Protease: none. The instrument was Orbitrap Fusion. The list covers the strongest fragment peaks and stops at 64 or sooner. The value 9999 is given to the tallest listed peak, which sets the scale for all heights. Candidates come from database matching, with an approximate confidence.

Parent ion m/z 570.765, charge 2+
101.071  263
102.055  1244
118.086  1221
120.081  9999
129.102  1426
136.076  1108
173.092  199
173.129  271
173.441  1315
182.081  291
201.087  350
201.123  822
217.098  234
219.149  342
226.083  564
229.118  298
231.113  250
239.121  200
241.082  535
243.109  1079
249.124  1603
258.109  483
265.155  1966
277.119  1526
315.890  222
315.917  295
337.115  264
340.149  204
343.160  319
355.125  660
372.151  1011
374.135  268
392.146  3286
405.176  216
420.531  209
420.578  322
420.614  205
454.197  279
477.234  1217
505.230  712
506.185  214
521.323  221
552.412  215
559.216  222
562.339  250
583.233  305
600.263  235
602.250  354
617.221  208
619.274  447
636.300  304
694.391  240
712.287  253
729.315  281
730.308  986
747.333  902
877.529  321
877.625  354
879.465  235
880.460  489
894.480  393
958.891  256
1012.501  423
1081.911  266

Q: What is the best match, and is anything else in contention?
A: FEDINQEFV 99%

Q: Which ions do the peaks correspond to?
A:
mz,ion
118.09,y1
265.16,y2
636.30,y5
277.12,b2
392.15,b3
505.23,b4
619.27,b5
747.33,b6
374.14,b3-H2O
602.25,b5-NH3
729.32,b6-H2O
730.31,b6-NH3
249.12,a2
477.23,a4
201.12,internal DI-CO
229.12,internal DI
243.11,internal NQ
258.11,internal QE
343.16,internal DIN
372.15,internal NQE
405.18,internal QEF
101.07,immonium Q
102.06,immonium E
120.08,immonium F

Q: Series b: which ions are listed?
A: b2, b3, b4, b5 and b6.

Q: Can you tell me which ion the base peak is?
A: m/z 120.081 corresponds to immonium F, i.e. the immonium ion of phenylalanine.

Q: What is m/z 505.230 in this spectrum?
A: The peak at m/z 505.230 is the ion b4, which here means the first 4 residues (FEDI), charge 1+.